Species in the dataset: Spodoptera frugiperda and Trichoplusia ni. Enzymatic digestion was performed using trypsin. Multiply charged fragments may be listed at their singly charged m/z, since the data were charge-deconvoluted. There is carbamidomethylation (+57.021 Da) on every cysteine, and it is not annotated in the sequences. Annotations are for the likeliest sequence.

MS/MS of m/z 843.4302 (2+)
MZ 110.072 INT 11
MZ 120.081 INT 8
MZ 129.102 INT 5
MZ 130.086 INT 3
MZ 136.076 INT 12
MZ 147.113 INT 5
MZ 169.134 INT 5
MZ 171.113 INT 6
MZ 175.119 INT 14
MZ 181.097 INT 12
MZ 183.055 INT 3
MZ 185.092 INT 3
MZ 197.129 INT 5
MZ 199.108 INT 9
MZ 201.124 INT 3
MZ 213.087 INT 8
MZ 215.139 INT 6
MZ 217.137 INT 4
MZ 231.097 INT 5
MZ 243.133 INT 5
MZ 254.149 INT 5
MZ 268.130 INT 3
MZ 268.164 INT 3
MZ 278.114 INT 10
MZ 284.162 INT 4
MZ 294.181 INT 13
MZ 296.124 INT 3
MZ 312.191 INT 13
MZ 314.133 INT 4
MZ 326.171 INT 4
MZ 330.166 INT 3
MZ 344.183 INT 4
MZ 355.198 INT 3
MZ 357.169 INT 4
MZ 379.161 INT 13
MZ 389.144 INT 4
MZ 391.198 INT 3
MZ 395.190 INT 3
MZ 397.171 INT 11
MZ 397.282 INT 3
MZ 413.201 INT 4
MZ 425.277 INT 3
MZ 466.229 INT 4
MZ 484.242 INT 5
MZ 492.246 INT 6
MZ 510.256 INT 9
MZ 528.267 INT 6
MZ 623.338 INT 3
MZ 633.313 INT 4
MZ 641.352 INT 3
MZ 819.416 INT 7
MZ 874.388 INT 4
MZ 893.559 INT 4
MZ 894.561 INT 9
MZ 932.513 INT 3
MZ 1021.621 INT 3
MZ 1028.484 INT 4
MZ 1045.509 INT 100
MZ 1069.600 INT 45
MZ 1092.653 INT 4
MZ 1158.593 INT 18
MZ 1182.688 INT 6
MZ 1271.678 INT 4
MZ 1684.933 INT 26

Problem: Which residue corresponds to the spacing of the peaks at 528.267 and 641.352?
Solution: The observed gap, 113.085, agrees with the residue mass of leucine or isoleucine (L/I), 113.084.

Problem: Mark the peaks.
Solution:
| m/z | ion |
|---|---|
| 175.119 | y1 +R |
| 633.313 | y5 |
| 819.416 | y7 +SV |
| 1045.509 | y9 +PE |
| 1158.593 | y10 +L |
| 1271.678 | y11 +L |
| 314.133 | b3 +ESP |
| 528.267 | b5 +TL |
| 641.352 | b6 +L |
| 1028.484 | y9-NH3 |
| 296.124 | b3-H2O |
| 397.171 | b4-H2O |
| 510.256 | b5-H2O |
| 623.338 | b6-H2O |
| 294.181 | internal PTL-H2O |
| 312.191 | internal PTL |
| 413.201 | internal PESV |
| 425.277 | internal PTLL |
| 484.242 | internal PESVA |

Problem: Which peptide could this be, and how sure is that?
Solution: ESPTLLPESVANCLR
Estimated confidence: 99%

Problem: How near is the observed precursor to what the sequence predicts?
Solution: theoretical_mz=843.4300; error=+0.3 ppm.